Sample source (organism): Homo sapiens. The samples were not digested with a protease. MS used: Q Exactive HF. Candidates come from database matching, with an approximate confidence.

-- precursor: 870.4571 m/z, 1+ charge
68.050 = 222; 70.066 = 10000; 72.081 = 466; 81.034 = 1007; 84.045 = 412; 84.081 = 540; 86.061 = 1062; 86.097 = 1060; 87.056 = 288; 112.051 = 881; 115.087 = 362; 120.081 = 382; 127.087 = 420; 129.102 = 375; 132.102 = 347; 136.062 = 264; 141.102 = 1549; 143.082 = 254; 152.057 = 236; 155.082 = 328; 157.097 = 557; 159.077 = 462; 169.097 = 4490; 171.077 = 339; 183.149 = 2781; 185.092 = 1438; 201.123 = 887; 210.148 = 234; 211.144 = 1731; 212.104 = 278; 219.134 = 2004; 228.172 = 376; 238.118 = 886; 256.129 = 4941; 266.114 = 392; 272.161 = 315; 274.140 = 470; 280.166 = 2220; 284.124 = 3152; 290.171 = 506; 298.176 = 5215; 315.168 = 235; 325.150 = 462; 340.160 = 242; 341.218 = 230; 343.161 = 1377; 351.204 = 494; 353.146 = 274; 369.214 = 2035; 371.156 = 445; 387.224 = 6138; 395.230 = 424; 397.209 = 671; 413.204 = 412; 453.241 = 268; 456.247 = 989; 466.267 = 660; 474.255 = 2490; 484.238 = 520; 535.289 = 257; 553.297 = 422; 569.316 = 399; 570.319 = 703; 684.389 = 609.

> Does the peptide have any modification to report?
No, there is none to report.

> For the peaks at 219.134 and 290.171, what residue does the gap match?
The residue matching the gap of 71.037 is alanine (A), residue mass 71.037.

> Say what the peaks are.
132.102 is y1, 219.134 is y2, 290.171 is y3, 387.224 is y4, 474.255 is y5, 684.389 is y7, 284.124 is b3, 397.209 is b4, 484.238 is b5, 201.123 is y2-H2O, 272.161 is y3-H2O, 369.214 is y4-H2O, 456.247 is y5-H2O, 159.077 is a2, 256.129 is a3, 141.102 is int. AP-CO, 157.097 is int. SP-CO, 169.097 is int. AP, 183.149 is int. PI-CO, 185.092 is int. SP, 211.144 is int. PI, 280.166 is int. PIS-H2O, 298.176 is int. PIS, 343.161 is int. SPAS, 395.230 is int. PISP, 466.267 is int. PISPA, 553.297 is int. PISPAS, 70.066 is imm P, 86.097 is imm L/I

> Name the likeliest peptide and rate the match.
DAPISPASI (prob. 0.99)

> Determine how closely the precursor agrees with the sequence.
By calculation the m/z is 870.4567, which means an error of +0.4 ppm.

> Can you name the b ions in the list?
b3, b4 and b5.

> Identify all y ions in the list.
y1, y2, y3, y4, y5 and y7.

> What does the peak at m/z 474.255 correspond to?
What appears at m/z 474.255 is y5, namely the last 5 residues (SPASI), charge 1+.